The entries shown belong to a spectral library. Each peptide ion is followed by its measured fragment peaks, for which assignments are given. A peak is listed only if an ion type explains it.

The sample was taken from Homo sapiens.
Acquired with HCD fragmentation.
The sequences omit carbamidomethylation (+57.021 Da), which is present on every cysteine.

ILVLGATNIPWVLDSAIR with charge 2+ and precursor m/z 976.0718
159.092 10 Imm-W
175.119 12 y1
199.181 13 a2
227.176 43 b2
256.145 8 internal PW-CO
284.140 5 internal PW
326.245 18 b3
446.274 29 y4
561.304 13 y5
674.385 14 y6
773.453 11 y7
1056.585 100 y9
1169.674 9 y10
1283.714 16 y11
1384.752 5 y12
1512.827 20 y14
Certainty: very strong

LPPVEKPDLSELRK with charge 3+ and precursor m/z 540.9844
129.102 17 y1-H2O
169.134 21 internal PV-CO
183.149 37 a2
197.128 17 internal PV
211.144 19 b2
240.134 31 internal EK-H2O
258.145 6 internal EK
326.171 24 internal PVE
416.298 11 y3
454.266 12 internal PVEK
470.936 17 y12(3+)
479.271 9 y8(2+)
503.287 60 y13(3+)
503.621 69 y13(3+) 13C
543.320 9 y9(2+)
545.340 4 y4
551.319 5 internal PPVEK
598.834 4 y10-H2O(2+)
607.840 10 y10(2+)
632.373 13 y5
657.375 9 y11(2+)
666.346 4 internal PVEKPD
696.896 5 y12-H2O(2+)
697.395 6 y12-NH3(2+)
705.901 94 y12(2+)
706.402 100 y12(2+) 13C
745.458 19 y6
754.427 12 y13(2+)
860.484 5 y7
957.536 74 y8
1085.632 8 y9
1214.676 10 y10
Certainty: very strong